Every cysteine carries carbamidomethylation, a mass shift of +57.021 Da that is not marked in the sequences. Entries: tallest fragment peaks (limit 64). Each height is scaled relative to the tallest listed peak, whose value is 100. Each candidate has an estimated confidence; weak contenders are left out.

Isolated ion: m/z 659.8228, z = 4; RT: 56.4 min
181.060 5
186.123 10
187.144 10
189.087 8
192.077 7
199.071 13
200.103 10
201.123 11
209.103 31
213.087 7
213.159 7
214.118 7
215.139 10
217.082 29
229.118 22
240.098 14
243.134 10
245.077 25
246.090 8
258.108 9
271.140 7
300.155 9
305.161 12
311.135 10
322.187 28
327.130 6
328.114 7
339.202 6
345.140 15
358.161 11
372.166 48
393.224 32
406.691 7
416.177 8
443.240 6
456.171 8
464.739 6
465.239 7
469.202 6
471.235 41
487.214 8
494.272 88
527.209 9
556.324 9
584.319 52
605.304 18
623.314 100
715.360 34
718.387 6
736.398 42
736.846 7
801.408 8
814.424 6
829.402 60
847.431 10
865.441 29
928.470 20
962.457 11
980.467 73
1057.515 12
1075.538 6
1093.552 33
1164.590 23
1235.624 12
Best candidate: AHYVLMNVESEQAAIDELETAFR
Confidence: 0.99
Mods: none; Molecular formula: C115H178N30O39S; Error: +1.2 ppm; Intensity explained: 92%; Backbone bonds with an ion: 18 of 22; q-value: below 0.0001; Protein: Small ribosomal subunit protein bS6 (rpsF, B6EMP6); Position in protein: 57-79; Taxon: Aliivibrio salmonicida
Assigned peaks:
- internal NV-CO, 186.123
- internal ES-CO, 189.087
- internal ES-H2O, 199.071
- internal QA, 200.103
- internal VE-CO, 201.123
- b2, 209.103
- internal VL, 213.159
- internal NV, 214.118
- internal EL-CO, 215.139
- internal ES, 217.082
- internal VE, 229.118
- internal EQ-H2O, 240.098
- internal EL, 243.134
- internal DE, 245.077
- internal MN, 246.090
- internal EQ, 258.108
- internal QAA, 271.140
- internal AID, 300.155
- y2-NH3, 305.161
- y2, 322.187
- internal SEQ-H2O, 327.130
- internal SEQ, 345.140
- internal IDE, 358.161
- b3, 372.166
- y3, 393.224
- b7-NH3^2+, 406.691
- internal SEQA, 416.177
- a4, 443.240
- b8^2+, 464.739
- b4, 471.235
- y4, 494.272
- a5, 556.324
- b5, 584.319
- y5-H2O, 605.304
- y5, 623.314
- b6, 715.360
- y6-H2O, 718.387
- y6, 736.398
- b13^2+, 736.846
- a7, 801.408
- b7, 829.402
- y7-H2O, 847.431
- y7, 865.441
- b8, 928.470
- y8-H2O, 962.457
- y8, 980.467
- b9, 1057.515
- y9-H2O, 1075.538
- y9, 1093.552
- y10, 1164.590
- y11, 1235.624

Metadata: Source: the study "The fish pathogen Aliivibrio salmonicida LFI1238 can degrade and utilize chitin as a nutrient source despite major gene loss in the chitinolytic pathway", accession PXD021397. The analysed material came from Aliivibrio salmonicida LFI1238. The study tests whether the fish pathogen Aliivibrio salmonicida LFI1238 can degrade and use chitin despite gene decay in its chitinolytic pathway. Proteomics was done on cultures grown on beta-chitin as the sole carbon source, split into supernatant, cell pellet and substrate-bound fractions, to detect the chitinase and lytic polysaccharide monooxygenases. Recorded for this sample: strain: LFI1238; medium: minimal medium with 1% beta-chitin as sole carbon source; time: mid-exponential phase. The protease here was trypsin. Acquired on Q Exactive with HCD.